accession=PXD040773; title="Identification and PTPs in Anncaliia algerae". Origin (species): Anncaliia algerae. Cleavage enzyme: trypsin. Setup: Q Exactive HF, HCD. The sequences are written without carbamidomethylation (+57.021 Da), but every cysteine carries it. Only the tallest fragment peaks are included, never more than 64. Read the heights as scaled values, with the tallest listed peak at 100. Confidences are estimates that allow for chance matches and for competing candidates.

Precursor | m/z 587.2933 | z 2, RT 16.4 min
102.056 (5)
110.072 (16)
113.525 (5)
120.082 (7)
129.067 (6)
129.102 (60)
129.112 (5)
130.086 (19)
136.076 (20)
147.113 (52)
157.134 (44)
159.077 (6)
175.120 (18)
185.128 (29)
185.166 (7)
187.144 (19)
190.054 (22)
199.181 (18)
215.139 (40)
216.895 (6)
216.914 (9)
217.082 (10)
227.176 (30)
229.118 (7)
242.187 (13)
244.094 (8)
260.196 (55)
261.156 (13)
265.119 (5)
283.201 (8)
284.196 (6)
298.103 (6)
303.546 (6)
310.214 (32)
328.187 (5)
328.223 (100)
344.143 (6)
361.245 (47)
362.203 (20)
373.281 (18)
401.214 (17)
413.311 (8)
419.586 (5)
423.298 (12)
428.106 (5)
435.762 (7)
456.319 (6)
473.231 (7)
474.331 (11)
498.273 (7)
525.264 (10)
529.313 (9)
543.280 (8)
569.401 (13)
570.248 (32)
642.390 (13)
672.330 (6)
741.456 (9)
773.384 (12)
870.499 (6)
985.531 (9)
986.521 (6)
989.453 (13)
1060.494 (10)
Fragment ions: {"y1 +K": 147.113, "y2 +N": 261.156, "y3 +T": 362.203, "y4 +Y": 525.264, "y5 +F": 672.330, "y6 +T": 773.384, "y8 +SE": 989.453, "y9 +A": 1060.494, "b2 +IA": 185.128, "y1-H2O": 129.102, "y1-NH3": 130.086, "a2": 157.134, "Imm-E": 102.056, "Imm-F": 120.082, "Imm-Y": 136.076}
Leading candidate: IASETFYTNK (prob. 99%)
Monoisotopic mass: 1172.5714 Da | Mass error: +0.6 ppm | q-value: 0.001 | Source protein: histidine--tRNA ligase (H312_01197, A0A059F1Z8) | Neutral mass: 1172.572 Da | Residues the ladder does not order: S3-E4